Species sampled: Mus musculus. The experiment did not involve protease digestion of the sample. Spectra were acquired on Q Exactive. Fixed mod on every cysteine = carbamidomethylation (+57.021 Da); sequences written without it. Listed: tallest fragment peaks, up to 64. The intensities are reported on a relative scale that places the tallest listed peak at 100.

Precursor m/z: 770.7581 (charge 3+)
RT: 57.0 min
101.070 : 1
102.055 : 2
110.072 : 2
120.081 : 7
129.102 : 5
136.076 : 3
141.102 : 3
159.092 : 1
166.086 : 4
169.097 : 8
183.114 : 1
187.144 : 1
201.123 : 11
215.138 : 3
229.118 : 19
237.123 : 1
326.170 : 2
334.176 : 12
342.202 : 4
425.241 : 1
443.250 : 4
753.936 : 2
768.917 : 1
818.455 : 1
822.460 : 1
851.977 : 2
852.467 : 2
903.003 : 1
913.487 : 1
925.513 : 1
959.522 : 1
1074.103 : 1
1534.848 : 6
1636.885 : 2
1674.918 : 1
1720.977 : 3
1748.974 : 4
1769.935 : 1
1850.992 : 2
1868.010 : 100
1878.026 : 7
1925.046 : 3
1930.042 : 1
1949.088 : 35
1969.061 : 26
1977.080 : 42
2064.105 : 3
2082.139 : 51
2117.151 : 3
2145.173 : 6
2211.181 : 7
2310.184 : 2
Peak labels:
101.070 Imm-Q
102.055 Imm-E
120.081 Imm-F
141.102 int(PA-CO)
166.086 y1
169.097 int(PA)
187.144 int(LT-CO)
201.123 a2
215.138 int(LT)
229.118 b2
237.123 y2
334.176 y3
342.202 b3
425.241 b4-H2O
443.250 b4
818.455 b15^2
925.513 y19-H2O^2
1674.918 b16-H2O
1850.992 y19-NH3
1868.010 y19
1878.026 b19
1949.088 a20
1969.061 y20
1977.080 b20
2082.139 y21
2145.173 b22
2211.181 y22
Proposed peptide: VELTPQGTLAERIRAGGAGVPAF, strong
Theoretical neutral mass: 2309.2492 Da
Precursor mass error: +1.4 ppm
Cleavages seen: 9 of 22
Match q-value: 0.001
From protein: Succinyl-CoA:3-ketoacid coenzyme A transferase 1, mitochondrial (Oxct1, Q9D0K2)
Taxon: Mus musculus
Measured neutral mass: 2309.252 Da